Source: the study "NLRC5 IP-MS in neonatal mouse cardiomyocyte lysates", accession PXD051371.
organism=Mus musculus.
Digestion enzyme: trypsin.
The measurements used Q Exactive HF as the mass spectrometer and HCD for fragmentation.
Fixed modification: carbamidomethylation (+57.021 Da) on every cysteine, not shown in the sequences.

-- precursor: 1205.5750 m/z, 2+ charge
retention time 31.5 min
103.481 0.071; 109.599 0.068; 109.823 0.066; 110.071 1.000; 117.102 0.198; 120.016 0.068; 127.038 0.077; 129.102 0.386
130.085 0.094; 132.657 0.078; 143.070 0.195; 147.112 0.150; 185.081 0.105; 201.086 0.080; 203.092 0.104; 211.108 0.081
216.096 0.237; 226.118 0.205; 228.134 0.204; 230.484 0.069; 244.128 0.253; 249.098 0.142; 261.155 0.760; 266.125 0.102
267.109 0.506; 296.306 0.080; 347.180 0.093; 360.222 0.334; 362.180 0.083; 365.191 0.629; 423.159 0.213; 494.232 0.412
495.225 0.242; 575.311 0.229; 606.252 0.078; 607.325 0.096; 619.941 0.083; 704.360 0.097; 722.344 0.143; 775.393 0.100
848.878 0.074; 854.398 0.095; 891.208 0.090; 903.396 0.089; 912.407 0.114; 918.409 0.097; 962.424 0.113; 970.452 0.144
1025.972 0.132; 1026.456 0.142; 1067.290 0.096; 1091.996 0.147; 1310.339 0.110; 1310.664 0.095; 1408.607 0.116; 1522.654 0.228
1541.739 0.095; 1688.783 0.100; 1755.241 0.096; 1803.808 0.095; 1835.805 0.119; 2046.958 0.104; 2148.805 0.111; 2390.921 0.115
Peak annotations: 147.112 y1 +K | 261.155 y2 +N | 360.222 y3 +V | 575.311 y5 +SQ | 704.360 y6 +E | 775.393 y7 +A | 1688.783 y15 | 1803.808 y16 +D | 1091.996 y19(2+) +HEL | 228.134 b2 +VQ | 365.191 b3 +H | 494.232 b4 +E | 607.325 b5 +L | 722.344 b6 +D | 1522.654 b13 | 1835.805 b16 +IAE | 918.409 b16(2+) | 1025.972 b18(2+) +SQ | 129.102 y1-H2O | 130.085 y1-NH3 | 244.128 y2-NH3 | 1541.739 y14-H2O | 211.108 b2-NH3 | 347.180 b3-H2O | 201.086 internal EA | 216.096 internal SQ | 249.098 internal HE-H2O | 266.125 internal QH | 267.109 internal HE | 110.071 Imm-H
Candidate: VQHELDEAEERADIAESQVNK (0.99)
PTMs: none
Molecular formula: C99H160N30O40
Theoretical neutral mass: 2409.1408 Da
Bonds covered: 12 of 20
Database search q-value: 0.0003
Neutral mass: 2409.135 Da
Order taken from the database: V1-Q2, E7-D13, S17-Q18